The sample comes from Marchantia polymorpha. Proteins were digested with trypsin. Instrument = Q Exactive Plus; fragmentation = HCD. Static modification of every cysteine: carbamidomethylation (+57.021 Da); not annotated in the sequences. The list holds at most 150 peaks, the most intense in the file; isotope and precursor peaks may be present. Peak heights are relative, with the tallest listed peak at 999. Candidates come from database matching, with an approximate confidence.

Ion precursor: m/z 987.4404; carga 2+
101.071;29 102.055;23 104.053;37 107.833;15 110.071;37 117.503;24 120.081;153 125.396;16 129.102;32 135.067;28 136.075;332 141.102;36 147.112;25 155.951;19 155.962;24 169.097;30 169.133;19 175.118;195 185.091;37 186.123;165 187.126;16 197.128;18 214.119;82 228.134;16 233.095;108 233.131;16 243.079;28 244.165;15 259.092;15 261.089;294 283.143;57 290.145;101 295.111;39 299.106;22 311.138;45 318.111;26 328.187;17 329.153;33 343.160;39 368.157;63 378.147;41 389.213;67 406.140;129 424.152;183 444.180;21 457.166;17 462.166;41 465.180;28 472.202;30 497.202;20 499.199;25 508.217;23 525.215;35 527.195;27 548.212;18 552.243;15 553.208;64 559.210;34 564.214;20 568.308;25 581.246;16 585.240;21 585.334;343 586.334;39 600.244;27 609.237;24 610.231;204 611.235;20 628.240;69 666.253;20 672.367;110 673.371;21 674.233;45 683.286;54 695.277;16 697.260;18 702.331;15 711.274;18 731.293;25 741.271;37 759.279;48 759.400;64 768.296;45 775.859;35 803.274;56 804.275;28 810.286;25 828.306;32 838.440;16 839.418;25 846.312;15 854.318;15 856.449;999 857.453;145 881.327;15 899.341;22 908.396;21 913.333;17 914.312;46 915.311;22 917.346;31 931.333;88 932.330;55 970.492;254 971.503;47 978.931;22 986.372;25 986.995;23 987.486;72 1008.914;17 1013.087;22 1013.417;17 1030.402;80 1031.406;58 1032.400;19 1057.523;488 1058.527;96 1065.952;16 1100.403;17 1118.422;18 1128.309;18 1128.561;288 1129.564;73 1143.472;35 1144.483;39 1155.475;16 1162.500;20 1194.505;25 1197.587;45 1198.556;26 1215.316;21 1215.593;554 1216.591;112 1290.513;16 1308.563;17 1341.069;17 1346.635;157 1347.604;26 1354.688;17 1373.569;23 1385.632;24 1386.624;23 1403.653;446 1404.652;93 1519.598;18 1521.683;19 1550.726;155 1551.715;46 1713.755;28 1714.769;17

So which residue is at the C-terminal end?
R, arginine.

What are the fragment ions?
[(175.118, "y1 +R"), (290.145, "y2 +D"), (389.213, "y3 +V"), (585.334, "y5 +PV"), (672.367, "y6 +S"), (759.400, "y7 +S"), (856.449, "y8 +P"), (970.492, "y9 +N"), (1057.523, "y10 +S"), (1128.561, "y11 +A"), (1215.593, "y12 +S"), (1346.635, "y13 +M"), (1403.653, "y14 +G"), (702.331, "y14²⁺"), (1550.726, "y15 +F"), (775.859, "y15²⁺"), (261.089, "b2 +EM"), (424.152, "b3 +Y"), (628.240, "b5 +FG"), (759.279, "b6 +M"), (846.312, "b7 +S"), (917.346, "b8 +A"), (1118.422, "b10 +SN"), (568.308, "y5-NH3"), (838.440, "y8-H2O"), (839.418, "y8-NH3"), (1197.587, "y12-H2O"), (1198.556, "y12-NH3"), (1385.632, "y14-H2O"), (243.079, "b2-H2O"), (406.140, "b3-H2O"), (553.208, "b4-H2O"), (610.231, "b5-H2O"), (741.271, "b6-H2O"), (828.306, "b7-H2O"), (899.341, "b8-H2O"), (102.055, "a1"), (233.095, "a2"), (600.244, "a5"), (978.931, "parent-NH3²⁺"), (169.133, "int. PV-CO"), (185.091, "int. PS"), (197.128, "int. PV"), (283.143, "int. YF-CO"), (295.111, "int. MY"), (311.138, "int. YF"), (368.157, "int. YFG"), (499.199, "int. MYFG"), (104.053, "immonium M"), (120.081, "immonium F"), (136.075, "immonium Y"), (586.334, "y5 isotope"), (611.235, "b5-H2O isotope"), (673.371, "y6 isotope"), (857.453, "y8 isotope"), (971.503, "y9 isotope"), (1058.527, "y10 isotope"), (1129.564, "y11 isotope"), (1216.591, "y12 isotope"), (1386.624, "y14-H2O isotope"), (1404.652, "y14 isotope")]

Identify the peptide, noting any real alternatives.
EMYFGMSASNPSSPVVDR
Estimated confidence: 0.99

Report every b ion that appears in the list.
b2, b3, b5, b6, b7, b8 and b10.

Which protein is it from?
1,4-alpha-glucan branching enzyme (AXG93_3873s1260, A0A176VHX8), residues 576 to 593; it is shared, with other genes numbering 1.

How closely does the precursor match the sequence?
With a calculated m/z of 987.4402, the error comes to +0.2 ppm.

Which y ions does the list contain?
y1, y2, y3, y5, y6, y7, y8, y9, y10, y11, y12, y13, y14 and y15.